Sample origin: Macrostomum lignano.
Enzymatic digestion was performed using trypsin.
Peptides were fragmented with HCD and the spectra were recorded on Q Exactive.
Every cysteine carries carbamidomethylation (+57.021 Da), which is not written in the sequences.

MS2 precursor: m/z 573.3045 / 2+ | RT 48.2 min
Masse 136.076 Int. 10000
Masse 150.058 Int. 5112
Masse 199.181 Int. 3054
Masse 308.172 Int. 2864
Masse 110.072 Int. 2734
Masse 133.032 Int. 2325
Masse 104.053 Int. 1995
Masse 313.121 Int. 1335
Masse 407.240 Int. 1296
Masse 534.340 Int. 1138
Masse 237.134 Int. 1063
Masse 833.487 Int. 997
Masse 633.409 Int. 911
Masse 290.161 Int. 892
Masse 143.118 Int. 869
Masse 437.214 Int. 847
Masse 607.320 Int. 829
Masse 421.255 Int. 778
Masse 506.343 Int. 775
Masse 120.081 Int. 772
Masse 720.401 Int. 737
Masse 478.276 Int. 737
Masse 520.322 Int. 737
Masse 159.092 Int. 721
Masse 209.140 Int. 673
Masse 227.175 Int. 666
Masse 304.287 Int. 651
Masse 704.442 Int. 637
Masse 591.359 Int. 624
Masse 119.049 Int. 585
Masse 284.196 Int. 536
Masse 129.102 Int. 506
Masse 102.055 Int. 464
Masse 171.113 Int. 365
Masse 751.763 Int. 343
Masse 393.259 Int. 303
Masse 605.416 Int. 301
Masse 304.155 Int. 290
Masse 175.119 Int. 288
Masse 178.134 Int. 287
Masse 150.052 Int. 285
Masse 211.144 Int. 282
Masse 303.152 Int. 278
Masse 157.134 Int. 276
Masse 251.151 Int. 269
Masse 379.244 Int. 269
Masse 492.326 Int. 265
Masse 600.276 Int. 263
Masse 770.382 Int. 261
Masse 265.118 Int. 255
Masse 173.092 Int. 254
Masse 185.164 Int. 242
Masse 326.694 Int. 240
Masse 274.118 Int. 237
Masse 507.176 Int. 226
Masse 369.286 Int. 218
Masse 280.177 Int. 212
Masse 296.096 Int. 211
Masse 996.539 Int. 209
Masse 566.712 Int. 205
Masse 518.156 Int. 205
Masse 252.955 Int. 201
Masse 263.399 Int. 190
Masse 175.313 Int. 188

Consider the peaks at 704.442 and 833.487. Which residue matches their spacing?
The step is 129.045; glutamate (E) has residue mass 129.043 and matches it.

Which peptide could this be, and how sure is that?
ILGLHVAEYM (98%)

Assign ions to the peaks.
150.06: y1
313.12: y2
227.18: b2
284.20: b3
534.34: b5
633.41: b6
704.44: b7
833.49: b8
199.18: a2
506.34: a5
605.42: a6
143.12: int LG-28
171.11: int LG
209.14: int HV-28
237.13: int HV
251.15: int LH
308.17: int GLH
407.24: int GLHV
421.26: int LGLH
437.21: int HVAE
102.06: imm E
104.05: imm M
110.07: imm H
136.08: imm Y

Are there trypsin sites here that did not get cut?
There are none.